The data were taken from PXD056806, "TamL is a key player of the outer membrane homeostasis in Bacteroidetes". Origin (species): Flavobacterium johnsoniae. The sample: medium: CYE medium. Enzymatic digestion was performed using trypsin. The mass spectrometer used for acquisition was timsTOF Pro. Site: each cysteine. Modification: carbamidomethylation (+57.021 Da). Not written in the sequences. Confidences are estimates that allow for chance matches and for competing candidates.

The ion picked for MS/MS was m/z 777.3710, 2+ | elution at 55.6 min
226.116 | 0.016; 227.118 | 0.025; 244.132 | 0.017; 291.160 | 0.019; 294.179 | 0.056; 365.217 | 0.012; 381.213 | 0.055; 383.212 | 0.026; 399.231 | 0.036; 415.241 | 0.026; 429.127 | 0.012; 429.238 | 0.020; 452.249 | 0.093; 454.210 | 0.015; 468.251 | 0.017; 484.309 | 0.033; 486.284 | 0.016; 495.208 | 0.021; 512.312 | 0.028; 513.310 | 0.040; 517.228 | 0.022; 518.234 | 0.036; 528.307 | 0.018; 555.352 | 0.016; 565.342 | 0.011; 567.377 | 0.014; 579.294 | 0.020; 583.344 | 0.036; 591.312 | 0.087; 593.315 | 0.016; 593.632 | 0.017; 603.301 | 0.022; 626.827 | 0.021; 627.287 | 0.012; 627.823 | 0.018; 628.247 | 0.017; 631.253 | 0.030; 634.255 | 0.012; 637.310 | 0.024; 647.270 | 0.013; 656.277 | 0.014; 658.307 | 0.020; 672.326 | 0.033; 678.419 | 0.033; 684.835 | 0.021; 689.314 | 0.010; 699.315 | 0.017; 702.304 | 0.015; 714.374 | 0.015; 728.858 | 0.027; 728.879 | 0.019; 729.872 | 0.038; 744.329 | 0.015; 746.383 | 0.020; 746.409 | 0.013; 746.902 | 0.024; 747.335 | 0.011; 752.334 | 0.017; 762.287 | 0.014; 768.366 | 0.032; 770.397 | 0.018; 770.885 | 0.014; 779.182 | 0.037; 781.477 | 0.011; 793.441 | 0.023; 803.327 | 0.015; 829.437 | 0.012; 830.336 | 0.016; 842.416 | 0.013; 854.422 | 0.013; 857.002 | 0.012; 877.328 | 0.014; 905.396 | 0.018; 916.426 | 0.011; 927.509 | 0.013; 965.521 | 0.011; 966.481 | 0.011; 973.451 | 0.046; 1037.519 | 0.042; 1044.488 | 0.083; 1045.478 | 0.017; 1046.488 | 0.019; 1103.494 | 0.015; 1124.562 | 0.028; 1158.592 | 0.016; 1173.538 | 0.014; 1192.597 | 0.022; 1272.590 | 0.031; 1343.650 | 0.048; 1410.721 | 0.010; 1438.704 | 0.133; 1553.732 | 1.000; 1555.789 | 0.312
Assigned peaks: precursor+ = 1553.732 | y13+ = 1438.704 | y4+ = 452.249 | y2+ = 294.179 | y3+ = 381.213 | y9+ = 1037.519 | y6+ = 678.419 | precursor-H2O++ = 768.366 | y10+ = 1124.562 | y7+ = 793.441 | b5+ = 517.228 | y11++ = 626.827 | b9++ = 495.208 | b6-H2O+ = 628.247 | b11+ = 1173.538 | y5+ = 565.342
Best candidate: DADKSEDDIIASFK
P(correct): 99%
Elemental formula: C66H104N16O27
Calculated mass: 1552.7257 Da
Mass error: +1.1 ppm
Share of listed intensity explained: 45%
Backbone bonds with an ion: 10 of 13
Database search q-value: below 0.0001
Species: Flavobacterium johnsoniae